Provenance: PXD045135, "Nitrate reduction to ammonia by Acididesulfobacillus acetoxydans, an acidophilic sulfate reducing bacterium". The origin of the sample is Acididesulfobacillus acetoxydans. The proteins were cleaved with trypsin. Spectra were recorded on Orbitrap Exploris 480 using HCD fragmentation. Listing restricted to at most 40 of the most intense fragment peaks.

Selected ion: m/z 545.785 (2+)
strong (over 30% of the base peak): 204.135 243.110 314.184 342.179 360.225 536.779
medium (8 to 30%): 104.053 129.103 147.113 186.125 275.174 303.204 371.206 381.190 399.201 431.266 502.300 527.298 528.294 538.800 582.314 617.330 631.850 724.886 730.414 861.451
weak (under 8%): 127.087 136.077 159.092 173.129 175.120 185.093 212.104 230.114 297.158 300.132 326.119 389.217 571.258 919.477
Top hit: QTMLDLNAGK (99%)
PTMs: none | Formula: C45H79N13O16S | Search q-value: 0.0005 | Protein match: Adenylyl-sulfate reductase (DEACI_0465, A0A8S0XAH9) | Protein positions: 303-312 | Protein's organism: Acididesulfobacillus acetoxydans | Observed mass: 1089.555 Da | Cleavage: one end was not made by the enzyme
Marked peaks: immonium M 104.053; y1-H2O+ 129.103; y1+ 147.113; y2-H2O+ 186.125; y2+ 204.135; b2-H2O+ 212.104; b2+ 230.114; int NAG 243.110; y3+ 275.174; y4-H2O+ 371.206; y4+ 389.217; y5+ 502.300; parent-H2O++ 536.779; b5-H2O+ 571.258; y6+ 617.330; y7+ 730.414; y8+ 861.451